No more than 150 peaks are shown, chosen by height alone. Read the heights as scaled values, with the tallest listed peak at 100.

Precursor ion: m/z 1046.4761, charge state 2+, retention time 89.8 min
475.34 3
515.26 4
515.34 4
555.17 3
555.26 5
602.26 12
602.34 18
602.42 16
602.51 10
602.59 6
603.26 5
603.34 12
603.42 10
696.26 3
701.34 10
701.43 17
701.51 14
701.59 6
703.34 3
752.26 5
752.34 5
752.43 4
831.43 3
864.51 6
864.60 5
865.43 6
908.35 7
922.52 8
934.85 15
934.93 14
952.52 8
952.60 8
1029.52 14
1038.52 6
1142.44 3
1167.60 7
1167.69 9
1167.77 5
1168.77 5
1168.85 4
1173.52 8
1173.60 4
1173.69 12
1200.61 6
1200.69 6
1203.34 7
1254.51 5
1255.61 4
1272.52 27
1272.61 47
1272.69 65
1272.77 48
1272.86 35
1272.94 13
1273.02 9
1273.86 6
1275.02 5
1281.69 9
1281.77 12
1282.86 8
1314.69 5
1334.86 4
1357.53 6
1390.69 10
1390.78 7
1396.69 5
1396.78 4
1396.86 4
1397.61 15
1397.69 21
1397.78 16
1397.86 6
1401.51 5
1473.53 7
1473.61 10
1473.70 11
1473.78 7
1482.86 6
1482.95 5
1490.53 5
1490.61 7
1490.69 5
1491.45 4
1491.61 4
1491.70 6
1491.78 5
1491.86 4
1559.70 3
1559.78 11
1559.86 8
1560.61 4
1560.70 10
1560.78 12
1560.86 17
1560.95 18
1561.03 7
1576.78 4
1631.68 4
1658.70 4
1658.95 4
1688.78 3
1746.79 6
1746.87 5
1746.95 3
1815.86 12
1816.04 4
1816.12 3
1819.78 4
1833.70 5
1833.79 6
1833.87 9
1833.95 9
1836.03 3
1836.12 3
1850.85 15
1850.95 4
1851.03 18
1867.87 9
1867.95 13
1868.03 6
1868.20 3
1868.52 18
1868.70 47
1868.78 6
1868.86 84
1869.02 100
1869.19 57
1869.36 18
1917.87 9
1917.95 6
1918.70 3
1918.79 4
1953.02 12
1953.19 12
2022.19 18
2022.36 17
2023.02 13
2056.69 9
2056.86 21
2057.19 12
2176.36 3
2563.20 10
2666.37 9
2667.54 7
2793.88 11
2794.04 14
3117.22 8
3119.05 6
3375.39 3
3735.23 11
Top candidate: VC(+57.02)SWYDNESSYVSQLVR - 0.90
Modifications: carbamidomethylation on C2 | Molecular formula: C91H134N24O31S | Explained intensity: 10% | Measured neutral mass: 2090.938 Da
Peak identities:
602.34,y5
701.43,y6
1560.78,b13-NH3
1281.77,y11
1815.86,y15-NH3
1559.78,y13
1473.70,b12-NH3
1167.69,y10
1917.87,b16
1282.86,y11 M+1
1490.61,b12
908.35,b7-NH3
864.51,y7
1038.52,y9
1396.69,y12
696.26,b5
1688.78,b14-NH3

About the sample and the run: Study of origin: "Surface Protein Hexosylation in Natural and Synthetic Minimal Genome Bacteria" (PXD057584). Species listed for the study: Mycoplasmoides genitalium G37 and Mycoplasma mycoides subsp. capri str. GM12. Experimental condition: strain: JCVI-Syn3A; material: membrane-enriched cell fraction; genotype: synthetic minimal genome; medium: SP4 medium with 3 mg/mL maltose; time: stationary phase; extract: trypsin/Lys-C digest, C18 cleanup. Proteins were digested with trypsin. Acquired on LTQ Orbitrap Velos Pro. MS2 resolution: low (0.5 m/z tolerance).